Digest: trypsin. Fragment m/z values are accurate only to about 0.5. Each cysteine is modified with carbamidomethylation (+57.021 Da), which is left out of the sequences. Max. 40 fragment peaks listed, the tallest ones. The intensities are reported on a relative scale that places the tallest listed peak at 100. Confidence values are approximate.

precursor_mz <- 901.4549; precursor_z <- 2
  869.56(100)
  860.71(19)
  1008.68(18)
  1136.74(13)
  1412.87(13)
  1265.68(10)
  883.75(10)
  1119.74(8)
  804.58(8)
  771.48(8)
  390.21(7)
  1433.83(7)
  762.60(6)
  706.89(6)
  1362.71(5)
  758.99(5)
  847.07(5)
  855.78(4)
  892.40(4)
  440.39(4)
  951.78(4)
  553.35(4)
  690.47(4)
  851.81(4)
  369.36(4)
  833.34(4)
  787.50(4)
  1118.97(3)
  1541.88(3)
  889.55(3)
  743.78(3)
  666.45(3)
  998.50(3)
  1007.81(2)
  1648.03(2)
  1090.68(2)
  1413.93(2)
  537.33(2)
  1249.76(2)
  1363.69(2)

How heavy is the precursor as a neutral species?
Neutral mass = 2 × (m/z − 1.00728) = 1800.895 Da.

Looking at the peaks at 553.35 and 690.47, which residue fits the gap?
A residue mass of 137.06, that of histidine (H), matches the observed gap of 137.12.

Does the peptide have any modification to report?
Yes. Present: oxidation on M1 and a heavy SILAC label on K15.

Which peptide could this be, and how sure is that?
M[+15.9949]LEFEQGFNHLATLK[+8.0142]
Confidence in the match: 99%

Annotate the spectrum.
369.36  y3 +TLK[+8.0142]
440.39  y4 +A
553.35  y5 +L
690.47  y6 +H
804.58  y7 +N
951.78  y8 +F
1008.68  y9 +G
1136.74  y10 +Q
1265.68  y11 +E
1412.87  y12 +F
706.89  y12^2+
1541.88  y13 +E
771.48  y13^2+
390.21  b3 +M[+15.9949]LE
537.33  b4 +F
666.45  b5 +E
998.50  b8 +QGF
1249.76  b10 +NH
1362.71  b11 +L
1433.83  b12 +A
1648.03  b14 +TL
787.50  y7-NH3
1119.74  y10-NH3
762.60  y13-H2O^2+
833.34  b7-H2O
1363.69  b11 iso1
1413.93  y12 iso1